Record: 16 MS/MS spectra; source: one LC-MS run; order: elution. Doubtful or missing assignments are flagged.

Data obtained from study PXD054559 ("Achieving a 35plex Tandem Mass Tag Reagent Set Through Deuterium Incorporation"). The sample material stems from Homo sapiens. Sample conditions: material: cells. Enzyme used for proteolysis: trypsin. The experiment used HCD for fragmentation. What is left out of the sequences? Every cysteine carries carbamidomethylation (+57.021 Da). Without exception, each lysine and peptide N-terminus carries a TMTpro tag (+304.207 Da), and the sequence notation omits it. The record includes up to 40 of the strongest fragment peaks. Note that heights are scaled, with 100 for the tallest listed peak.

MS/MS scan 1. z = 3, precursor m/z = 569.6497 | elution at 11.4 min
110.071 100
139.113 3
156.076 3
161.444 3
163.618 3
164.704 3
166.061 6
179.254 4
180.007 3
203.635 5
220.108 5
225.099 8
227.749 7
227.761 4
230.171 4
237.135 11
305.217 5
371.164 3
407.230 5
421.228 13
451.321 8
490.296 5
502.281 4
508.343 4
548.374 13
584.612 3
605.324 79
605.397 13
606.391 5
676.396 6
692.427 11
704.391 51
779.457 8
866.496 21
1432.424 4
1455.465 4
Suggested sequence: ANDVHSSSGPK
Assignment confidence: 0.99
Competing matches: nothing close
PTMs: only the fixed ones
Precursor mass error: +1.7 ppm
Peak identities: [(110.071, "Imm-H"), (605.324, "b3+"), (704.391, "b4+"), (866.496, "y6+"), (421.228, "b5++"), (605.397, "y3+"), (548.374, "y2+"), (692.427, "y4+"), (237.135, "VH internal"), (451.321, "y1+"), (225.099, "HS internal"), (779.457, "y5+"), (676.396, "a4+"), (490.296, "b2+"), (305.217, "whole tag"), (502.281, "y7++")]

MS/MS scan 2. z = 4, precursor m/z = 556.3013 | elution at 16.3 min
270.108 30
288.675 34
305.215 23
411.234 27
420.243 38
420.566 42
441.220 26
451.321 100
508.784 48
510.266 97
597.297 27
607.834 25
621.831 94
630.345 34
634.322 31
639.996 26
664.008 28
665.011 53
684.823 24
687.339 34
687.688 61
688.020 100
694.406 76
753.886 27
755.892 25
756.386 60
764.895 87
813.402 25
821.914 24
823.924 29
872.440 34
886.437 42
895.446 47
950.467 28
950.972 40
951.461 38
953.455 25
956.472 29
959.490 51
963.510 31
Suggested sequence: DRGPFRPEPGDGGEK
Assignment confidence: 0.90
Competing matches: nothing close
PTMs: only the fixed ones
Precursor mass error: +1.1 ppm
Peak identities: [(451.321, "y1+"), (510.266, "b11+++"), (621.831, "b8-NH3++"), (764.895, "b11++"), (694.406, "y4+"), (756.386, "b11-NH3++"), (508.784, "b6-NH3++"), (420.566, "b8+++"), (886.437, "b14++"), (420.243, "b1+"), (630.345, "b8++"), (288.675, "b2++"), (963.510, "y7+"), (270.108, "PGD internal"), (823.924, "y13++"), (755.892, "b11-H2O++"), (813.402, "b13-NH3++"), (821.914, "b13++"), (305.215, "whole tag")]

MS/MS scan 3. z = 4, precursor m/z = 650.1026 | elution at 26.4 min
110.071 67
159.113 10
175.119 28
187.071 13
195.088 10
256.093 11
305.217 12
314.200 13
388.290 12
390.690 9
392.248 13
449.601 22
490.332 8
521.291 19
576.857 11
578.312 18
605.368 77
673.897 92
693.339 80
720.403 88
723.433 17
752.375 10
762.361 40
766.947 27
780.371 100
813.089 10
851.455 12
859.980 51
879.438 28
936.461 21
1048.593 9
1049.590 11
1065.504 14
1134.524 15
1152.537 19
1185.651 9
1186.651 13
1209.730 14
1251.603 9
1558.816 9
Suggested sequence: SEGDSVGESVHGKPSVVYR
Assignment confidence: 0.99
Competing matches: nothing close
PTMs: only the fixed ones
Precursor mass error: +2.7 ppm
Peak identities: [(780.371, "b5+"), (673.897, "y9++"), (720.403, "y6+"), (693.339, "b4+"), (605.368, "y8++"), (110.071, "Imm-H"), (859.980, "y13++"), (762.361, "b5-H2O+"), (175.119, "y1+"), (879.438, "b6+"), (766.947, "y11++"), (449.601, "y9+++"), (936.461, "b7+"), (1152.537, "b9+"), (521.291, "b2+"), (578.312, "b3+"), (723.433, "y10++"), (1134.524, "b9-H2O+"), (1209.730, "y8+"), (1065.504, "b8+"), (392.248, "b1+"), (187.071, "EG internal"), (305.217, "whole tag"), (576.857, "y7++"), (752.375, "a5+"), (195.088, "HG internal"), (1251.603, "b10+"), (490.332, "GK internal")]

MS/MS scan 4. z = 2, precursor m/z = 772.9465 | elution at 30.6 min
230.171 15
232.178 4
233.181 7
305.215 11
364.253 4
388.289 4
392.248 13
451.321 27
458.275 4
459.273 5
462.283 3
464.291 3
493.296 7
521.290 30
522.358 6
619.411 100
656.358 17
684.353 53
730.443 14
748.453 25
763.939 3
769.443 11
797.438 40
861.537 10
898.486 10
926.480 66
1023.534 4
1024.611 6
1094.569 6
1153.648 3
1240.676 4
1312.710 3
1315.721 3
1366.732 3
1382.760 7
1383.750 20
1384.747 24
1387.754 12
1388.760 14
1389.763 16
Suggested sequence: SEYIEPAK
Assignment confidence: 0.99
Competing matches: nothing close
PTMs: only the fixed ones
Precursor mass error: +2.7 ppm
Peak identities: [(619.411, "y3+"), (926.480, "b5+"), (684.353, "b3+"), (797.438, "b4+"), (521.290, "b2+"), (451.321, "y1+"), (748.453, "y4+"), (656.358, "a3+"), (730.443, "y4-H2O+"), (392.248, "b1+"), (305.215, "whole tag"), (769.443, "a4+"), (898.486, "a5+"), (861.537, "y5+"), (493.296, "a2+"), (1094.569, "b7+"), (1024.611, "y6+"), (522.358, "y2+"), (1023.534, "b6+"), (364.253, "a1+"), (1153.648, "y7+"), (763.939, "precursor-H2O++")]

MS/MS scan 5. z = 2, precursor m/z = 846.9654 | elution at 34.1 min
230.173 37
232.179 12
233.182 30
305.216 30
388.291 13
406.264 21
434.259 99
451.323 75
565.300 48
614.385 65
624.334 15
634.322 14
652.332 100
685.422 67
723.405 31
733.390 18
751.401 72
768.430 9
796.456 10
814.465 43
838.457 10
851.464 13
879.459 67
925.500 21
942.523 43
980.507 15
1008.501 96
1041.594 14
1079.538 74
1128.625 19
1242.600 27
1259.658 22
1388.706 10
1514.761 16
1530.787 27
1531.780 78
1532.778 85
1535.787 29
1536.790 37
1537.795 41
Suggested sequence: EMSVQEAYK
Assignment confidence: 0.99
Competing matches: nothing close
PTMs: only the fixed ones
Precursor mass error: +6.7 ppm
Peak identities: [(652.332, "b3+"), (434.259, "b1+"), (1008.501, "b6+"), (451.323, "y1+"), (1079.538, "b7+"), (751.401, "b4+"), (879.459, "b5+"), (685.422, "y3+"), (614.385, "y2+"), (565.300, "b2+"), (942.523, "y5+"), (814.465, "y4+"), (723.405, "a4+"), (305.216, "whole tag"), (1242.600, "b8+"), (1259.658, "y8+"), (925.500, "y5-NH3+"), (406.264, "a1+"), (1128.625, "y7+"), (733.390, "b4-H2O+"), (980.507, "a6+"), (624.334, "a3+"), (634.322, "b3-H2O+"), (1041.594, "y6+"), (851.464, "a5+"), (796.456, "y4-H2O+"), (838.457, "precursor-NH3++")]

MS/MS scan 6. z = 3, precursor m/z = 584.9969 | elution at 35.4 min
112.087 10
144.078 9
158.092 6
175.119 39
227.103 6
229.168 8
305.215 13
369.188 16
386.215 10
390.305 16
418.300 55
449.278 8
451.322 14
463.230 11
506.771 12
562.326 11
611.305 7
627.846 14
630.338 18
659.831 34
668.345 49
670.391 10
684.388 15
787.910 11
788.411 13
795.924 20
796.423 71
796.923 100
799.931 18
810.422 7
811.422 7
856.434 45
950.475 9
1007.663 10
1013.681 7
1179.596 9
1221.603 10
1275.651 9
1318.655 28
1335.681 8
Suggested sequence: IPPERPEMLPNR
Assignment confidence: 0.99
Competing matches: nothing close
PTMs: only the fixed ones
Precursor mass error: +0.7 ppm
Peak identities: [(418.300, "b1+"), (668.345, "y11++"), (856.434, "y7+"), (175.119, "y1+"), (659.831, "y11-NH3++"), (1318.655, "y11-NH3+"), (630.338, "y5+"), (369.188, "y3-NH3+"), (390.305, "a1+"), (684.388, "b9++"), (627.846, "b8++"), (305.215, "whole tag"), (506.771, "y8++"), (562.326, "b7++"), (1221.603, "y10-NH3+"), (386.215, "y3+"), (112.087, "Imm-R-NH3"), (449.278, "b5++"), (1335.681, "y11+"), (611.305, "y10-NH3++"), (227.103, "PE internal"), (158.092, "y1-NH3+")]

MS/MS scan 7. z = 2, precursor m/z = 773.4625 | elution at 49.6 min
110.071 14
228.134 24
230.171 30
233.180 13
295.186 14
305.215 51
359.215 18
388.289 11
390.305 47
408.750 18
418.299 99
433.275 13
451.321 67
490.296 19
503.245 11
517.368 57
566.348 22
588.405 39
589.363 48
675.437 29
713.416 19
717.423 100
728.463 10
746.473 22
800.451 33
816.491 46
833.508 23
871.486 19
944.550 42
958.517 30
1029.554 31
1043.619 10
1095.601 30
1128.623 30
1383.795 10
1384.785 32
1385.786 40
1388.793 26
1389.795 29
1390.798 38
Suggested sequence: IVASASFDK
Assignment confidence: 0.99
Competing matches: nothing close
PTMs: only the fixed ones
Precursor mass error: +2.9 ppm
Peak identities: [(418.299, "b1+"), (451.321, "y1+"), (517.368, "b2+"), (305.215, "whole tag"), (390.305, "a1+"), (588.405, "b3+"), (800.451, "y4+"), (1029.554, "y7+"), (1095.601, "b8+"), (958.517, "y6+"), (1128.623, "y8+"), (675.437, "b4+"), (833.508, "b6+"), (566.348, "y2+"), (746.473, "b5+"), (713.416, "y3+"), (871.486, "y5+"), (728.463, "b5-H2O+")]

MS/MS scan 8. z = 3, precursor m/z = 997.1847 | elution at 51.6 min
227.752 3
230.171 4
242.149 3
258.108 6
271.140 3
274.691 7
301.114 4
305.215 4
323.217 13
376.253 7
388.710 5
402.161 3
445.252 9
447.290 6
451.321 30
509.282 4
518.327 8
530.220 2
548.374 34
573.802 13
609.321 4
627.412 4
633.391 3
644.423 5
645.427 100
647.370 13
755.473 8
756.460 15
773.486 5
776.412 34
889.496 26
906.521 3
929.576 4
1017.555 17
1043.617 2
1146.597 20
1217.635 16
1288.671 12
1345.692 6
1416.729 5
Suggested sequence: AAAEELQEAAGAGDGATENGVQPPK
Assignment confidence: 0.99
Competing matches: nothing close
PTMs: only the fixed ones
Precursor mass error: +1.2 ppm
Peak identities: [(645.427, "y3+"), (548.374, "y2+"), (776.412, "b5+"), (451.321, "y1+"), (889.496, "b6+"), (1146.597, "b8+"), (1017.555, "b7+"), (1217.635, "b9+"), (756.460, "y4-NH3+"), (323.217, "y3++"), (647.370, "b4+"), (1288.671, "b10+"), (755.473, "y4-H2O+"), (518.327, "b3+"), (376.253, "b1+"), (274.691, "y2++"), (258.108, "QE internal"), (1345.692, "b11+"), (447.290, "b2+"), (773.486, "y4+"), (1416.729, "b12+"), (305.215, "whole tag"), (627.412, "y3-H2O+"), (929.576, "y6+"), (301.114, "ENG internal"), (271.140, "NGV internal"), (242.149, "LQ internal"), (402.161, "TENG internal"), (1043.617, "y7+")]

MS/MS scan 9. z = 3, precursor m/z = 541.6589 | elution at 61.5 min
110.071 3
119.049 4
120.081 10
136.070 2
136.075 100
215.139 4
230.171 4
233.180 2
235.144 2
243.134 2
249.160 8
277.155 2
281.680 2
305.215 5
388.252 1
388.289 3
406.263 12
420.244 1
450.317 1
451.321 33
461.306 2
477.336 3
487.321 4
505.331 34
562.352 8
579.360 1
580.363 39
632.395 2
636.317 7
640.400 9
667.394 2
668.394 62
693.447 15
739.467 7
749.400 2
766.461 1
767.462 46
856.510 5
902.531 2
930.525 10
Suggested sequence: TVYVYLEK
Assignment confidence: 0.99
Competing matches: nothing close
PTMs: only the fixed ones
Precursor mass error: -1.7 ppm
Peak identities: [(136.075, "Imm-Y"), (668.394, "b3+"), (767.462, "b4+"), (580.363, "y2+"), (505.331, "b2+"), (451.321, "y1+"), (693.447, "y3+"), (406.263, "b1+"), (930.525, "b5+"), (640.400, "a3+"), (249.160, "YL-CO internal"), (562.352, "y2-H2O+"), (739.467, "a4+"), (305.215, "whole tag"), (856.510, "y4+"), (215.139, "LE-CO internal"), (487.321, "b2-H2O+"), (477.336, "a2+"), (902.531, "a5+"), (277.155, "YL internal"), (243.134, "LE internal"), (281.680, "y2-H2O++"), (420.244, "y4-NH3++")]

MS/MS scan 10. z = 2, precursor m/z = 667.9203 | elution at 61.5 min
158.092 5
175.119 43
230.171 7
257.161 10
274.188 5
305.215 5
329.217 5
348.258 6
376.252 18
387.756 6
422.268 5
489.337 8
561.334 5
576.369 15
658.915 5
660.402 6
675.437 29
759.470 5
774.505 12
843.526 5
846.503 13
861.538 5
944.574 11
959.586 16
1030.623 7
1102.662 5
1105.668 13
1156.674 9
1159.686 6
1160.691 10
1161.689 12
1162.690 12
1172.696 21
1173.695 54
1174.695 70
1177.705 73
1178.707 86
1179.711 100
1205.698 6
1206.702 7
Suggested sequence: ALSVVSTVVR
Assignment confidence: 0.99
Competing matches: nothing close
PTMs: only the fixed ones
Precursor mass error: +0.5 ppm
Peak identities: [(175.119, "y1+"), (675.437, "b4+"), (376.252, "b1+"), (959.586, "y9+"), (576.369, "b3+"), (846.503, "y8+"), (774.505, "b5+"), (944.574, "b7-H2O+"), (257.161, "y2-NH3+"), (489.337, "b2+"), (348.258, "a1+"), (660.402, "y6+"), (305.215, "whole tag"), (158.092, "y1-NH3+"), (759.470, "y7+"), (658.915, "precursor-H2O++"), (861.538, "b6+"), (843.526, "b6-H2O+"), (274.188, "y2+"), (561.334, "y5+")]

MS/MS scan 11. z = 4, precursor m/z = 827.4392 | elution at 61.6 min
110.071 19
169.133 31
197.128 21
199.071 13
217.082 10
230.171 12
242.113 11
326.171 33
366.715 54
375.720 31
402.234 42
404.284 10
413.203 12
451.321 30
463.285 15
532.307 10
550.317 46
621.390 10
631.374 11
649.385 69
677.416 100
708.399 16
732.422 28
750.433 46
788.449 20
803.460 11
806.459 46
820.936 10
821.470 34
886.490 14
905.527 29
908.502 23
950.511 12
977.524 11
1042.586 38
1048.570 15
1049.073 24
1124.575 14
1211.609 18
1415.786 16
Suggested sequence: SASVTASSESPVEIQNPYLHVEPEK
Assignment confidence: 0.99
Competing matches: nothing close
PTMs: only the fixed ones
Precursor mass error: +0.0 ppm
Peak identities: [(677.416, "y3+"), (649.385, "b4+"), (806.459, "y4+"), (750.433, "b5+"), (550.317, "b3+"), (1042.586, "y6+"), (821.470, "b6+"), (326.171, "PVE internal"), (169.133, "PV-CO internal"), (451.321, "y1+"), (905.527, "y5+"), (732.422, "b5-H2O+"), (1049.073, "y15++ iso1"), (908.502, "b7+"), (197.128, "PV internal"), (788.449, "y4-H2O+"), (110.071, "Imm-H"), (1211.609, "b10+"), (708.399, "y9++"), (1415.786, "y9+"), (1048.570, "y15++"), (463.285, "b2+"), (1124.575, "b9+"), (199.071, "SE-H2O internal"), (950.511, "y13++"), (413.203, "ESPV internal"), (631.374, "b4-H2O+"), (803.460, "b6-H2O+"), (977.524, "b8-H2O+"), (217.082, "SE internal"), (532.307, "b3-H2O+"), (621.390, "a4+"), (820.936, "y11-NH3++")]

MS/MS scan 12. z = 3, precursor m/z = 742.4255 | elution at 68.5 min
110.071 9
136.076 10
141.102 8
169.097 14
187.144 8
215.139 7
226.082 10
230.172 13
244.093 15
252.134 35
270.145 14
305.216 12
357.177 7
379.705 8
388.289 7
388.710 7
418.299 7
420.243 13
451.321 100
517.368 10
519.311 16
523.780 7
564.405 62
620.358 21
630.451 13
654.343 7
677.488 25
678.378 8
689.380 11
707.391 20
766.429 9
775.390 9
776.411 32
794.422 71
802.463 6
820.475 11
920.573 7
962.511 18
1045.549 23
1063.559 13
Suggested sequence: LSDLSPAVIAQTNCK
Assignment confidence: 0.80
Competing matches: LSDSLPAVIAQTNCK, 0.10
Peak identities for the first candidate: [(451.321, "y1+"), (620.358, "b3+"), (305.216, "whole tag"), (820.475, "b5+"), (418.299, "b1+"), (802.463, "b5-H2O+")]

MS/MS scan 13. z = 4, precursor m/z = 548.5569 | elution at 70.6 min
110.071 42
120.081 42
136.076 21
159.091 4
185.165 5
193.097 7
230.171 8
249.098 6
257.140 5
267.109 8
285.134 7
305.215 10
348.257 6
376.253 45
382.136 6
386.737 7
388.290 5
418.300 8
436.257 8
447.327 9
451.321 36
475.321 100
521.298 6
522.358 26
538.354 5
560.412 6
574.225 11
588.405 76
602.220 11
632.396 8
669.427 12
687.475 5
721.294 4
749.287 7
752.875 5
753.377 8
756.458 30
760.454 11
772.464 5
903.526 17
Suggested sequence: AVLVGYDEHFSFAK
Assignment confidence: 0.99
Competing matches: nothing close
PTMs: only the fixed ones
Precursor mass error: +0.7 ppm
Peak identities: [(475.321, "b2+"), (588.405, "b3+"), (376.253, "b1+"), (120.081, "Imm-F"), (110.071, "Imm-H"), (451.321, "y1+"), (756.458, "y4+"), (522.358, "y2+"), (136.076, "Imm-Y"), (903.526, "y5+"), (669.427, "y3+"), (305.215, "whole tag"), (447.327, "a2+"), (753.377, "y10++ iso1"), (267.109, "EH internal"), (285.134, "HF internal"), (382.136, "DEH internal"), (348.257, "a1+"), (560.412, "a3+"), (249.098, "EH-H2O internal"), (752.875, "y10++"), (687.475, "b4+"), (257.140, "HF-CO internal")]

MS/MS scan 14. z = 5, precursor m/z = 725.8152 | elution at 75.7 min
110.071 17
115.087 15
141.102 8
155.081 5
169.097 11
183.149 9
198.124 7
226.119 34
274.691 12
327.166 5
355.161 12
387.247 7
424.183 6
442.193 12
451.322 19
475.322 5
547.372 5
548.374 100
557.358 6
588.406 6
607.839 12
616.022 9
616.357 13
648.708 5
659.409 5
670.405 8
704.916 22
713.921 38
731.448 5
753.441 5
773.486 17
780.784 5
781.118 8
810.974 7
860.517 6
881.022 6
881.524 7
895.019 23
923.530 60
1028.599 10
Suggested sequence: GLLAQGLRPESPPPAGPLLNGAPAGESPQPK
Assignment confidence: 0.90
Competing matches: nothing close
PTMs: only the fixed ones
Precursor mass error: +3.1 ppm
Peak identities: [(548.374, "y2+"), (923.530, "b16++"), (713.921, "b11++"), (226.119, "PQ internal"), (895.019, "b15++"), (704.916, "b11-H2O++"), (451.322, "y1+"), (773.486, "y4+"), (274.691, "y2++"), (442.193, "ESPQ internal"), (607.839, "y9++"), (355.161, "PAGE internal"), (169.097, "PA internal"), (1028.599, "b18++"), (141.102, "PA-CO internal"), (670.405, "b10++"), (387.247, "y4++"), (810.974, "b13++"), (198.124, "PQ-CO internal"), (588.406, "b3+"), (557.358, "b8++"), (860.517, "y5+"), (155.081, "GP internal"), (659.409, "y3-NH3+"), (753.441, "b12-H2O++"), (475.322, "b2+")]

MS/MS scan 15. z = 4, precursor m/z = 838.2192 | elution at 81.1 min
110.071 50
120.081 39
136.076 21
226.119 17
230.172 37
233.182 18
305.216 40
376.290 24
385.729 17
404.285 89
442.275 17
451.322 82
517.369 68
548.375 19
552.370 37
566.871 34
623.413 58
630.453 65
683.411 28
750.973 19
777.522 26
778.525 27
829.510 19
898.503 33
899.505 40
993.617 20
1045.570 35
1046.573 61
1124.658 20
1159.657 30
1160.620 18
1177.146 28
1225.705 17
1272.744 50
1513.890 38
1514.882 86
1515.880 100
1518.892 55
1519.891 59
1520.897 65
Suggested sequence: KAPLNIPGTPVLEDFPQNDDEK
Assignment confidence: 0.60
Competing matches: another sequence or form, 0.40
Peak identities: [(451.322, "y1+"), (623.413, "b6++"), (305.216, "whole tag"), (120.081, "Imm-F"), (566.871, "b5++"), (750.973, "b9++")]

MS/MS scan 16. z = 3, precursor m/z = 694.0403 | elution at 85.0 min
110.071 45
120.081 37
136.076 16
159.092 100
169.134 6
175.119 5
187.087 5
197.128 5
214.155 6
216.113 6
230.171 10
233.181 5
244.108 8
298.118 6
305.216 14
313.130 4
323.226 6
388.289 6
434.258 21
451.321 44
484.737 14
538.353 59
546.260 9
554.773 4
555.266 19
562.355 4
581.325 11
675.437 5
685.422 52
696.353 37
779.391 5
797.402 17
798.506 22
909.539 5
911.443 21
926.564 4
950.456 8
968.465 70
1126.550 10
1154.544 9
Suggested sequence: EFDTNGWQLFSK
Assignment confidence: 0.99
Competing matches: nothing close
PTMs: only the fixed ones
Precursor mass error: +3.3 ppm
Peak identities: [(159.092, "Imm-W"), (968.465, "b6+"), (538.353, "y2+"), (685.422, "y3+"), (451.321, "y1+"), (120.081, "Imm-F"), (696.353, "b3+"), (798.506, "y4+"), (434.258, "b1+"), (911.443, "b5+"), (797.402, "b4+"), (305.216, "whole tag"), (581.325, "b2+"), (1126.550, "a7+"), (1154.544, "b7+"), (950.456, "b6-H2O+"), (244.108, "GW internal"), (216.113, "GW-CO internal"), (909.539, "y5-NH3+"), (779.391, "b4-H2O+"), (926.564, "y5+")]